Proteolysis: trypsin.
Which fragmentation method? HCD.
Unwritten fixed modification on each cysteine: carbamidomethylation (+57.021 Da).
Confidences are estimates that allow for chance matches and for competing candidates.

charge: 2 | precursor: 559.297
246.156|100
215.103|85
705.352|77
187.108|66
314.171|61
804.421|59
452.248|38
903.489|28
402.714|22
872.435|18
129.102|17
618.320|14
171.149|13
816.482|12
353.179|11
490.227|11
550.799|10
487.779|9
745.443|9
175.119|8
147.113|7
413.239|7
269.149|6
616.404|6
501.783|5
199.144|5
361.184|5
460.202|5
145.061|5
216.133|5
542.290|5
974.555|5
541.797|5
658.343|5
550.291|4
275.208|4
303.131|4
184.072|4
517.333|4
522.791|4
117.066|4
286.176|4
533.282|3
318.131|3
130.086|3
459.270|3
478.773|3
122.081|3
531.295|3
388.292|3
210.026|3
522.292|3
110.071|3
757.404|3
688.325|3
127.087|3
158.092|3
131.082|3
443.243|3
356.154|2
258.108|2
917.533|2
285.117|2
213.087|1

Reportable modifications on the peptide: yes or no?
No modifications to list.

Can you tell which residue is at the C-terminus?
Arginine (R).

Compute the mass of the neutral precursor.
Take the m/z, subtract 1.00728, multiply what remains by 2, and you get 1116.579 Da.

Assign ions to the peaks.
175.119 (y1), 246.156 (y2), 361.184 (y3), 490.227 (y4), 618.320 (y5), 705.352 (y6), 353.179 (y6 2+), 804.421 (y7), 402.714 (y7 2+), 903.489 (y8), 452.248 (y8 2+), 501.783 (y9 2+), 215.103 (b2), 314.171 (b3), 413.239 (b4), 757.404 (b7), 872.435 (b8), 158.092 (y1-NH3), 688.325 (y6-NH3), 443.243 (y8-H2O 2+), 187.108 (a2), 286.176 (a3), 550.291 (precursor-H2O 2+), 171.149 (int(VV-CO)), 199.144 (int(VV)), 216.133 (int(SK)), 460.202 (int(SKED))

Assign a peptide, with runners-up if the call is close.
DVVVSKEDAR (confident)

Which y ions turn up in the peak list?
y1, y2, y3, y4, y5, y6, y7, y8 and y9.